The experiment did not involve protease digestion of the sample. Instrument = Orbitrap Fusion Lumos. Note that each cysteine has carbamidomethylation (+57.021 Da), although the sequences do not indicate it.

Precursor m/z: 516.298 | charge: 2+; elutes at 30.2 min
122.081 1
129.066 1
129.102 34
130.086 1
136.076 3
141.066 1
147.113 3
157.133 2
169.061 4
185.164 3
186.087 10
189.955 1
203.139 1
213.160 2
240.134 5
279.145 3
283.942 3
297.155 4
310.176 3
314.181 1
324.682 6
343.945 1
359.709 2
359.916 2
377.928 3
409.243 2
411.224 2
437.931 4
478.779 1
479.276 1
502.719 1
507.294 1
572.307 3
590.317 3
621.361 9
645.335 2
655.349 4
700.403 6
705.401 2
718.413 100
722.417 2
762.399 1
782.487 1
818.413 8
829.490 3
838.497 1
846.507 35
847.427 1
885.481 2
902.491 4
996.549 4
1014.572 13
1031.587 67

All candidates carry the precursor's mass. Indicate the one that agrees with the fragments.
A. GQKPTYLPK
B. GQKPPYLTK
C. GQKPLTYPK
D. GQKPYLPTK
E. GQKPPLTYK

GQKPPLTYK (E). Matched b and y ions stand at 8 for A, 8 for B, 8 for C, 8 for D and 10 for E.

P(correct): 0.99
Identified fragments: 129.102: y1-H2O+, 130.086: y1-NH3+, 136.076: immonium Y, 147.113: y1+, 169.061: b2-NH3+, 186.087: b2+, 297.155: b3-NH3+, 310.176: y2+, 314.181: b3+, 359.709: y6++, 409.243: PPLT internal, 411.224: y3+, 478.779: y8-H2O++, 479.276: y8-NH3++, 507.294: prec-H2O++, 572.307: PPLTY internal, 700.403: y6-H2O+, 718.413: y6+, 722.417: b7+, 846.507: y7+, 885.481: b8+, 1031.587: prec+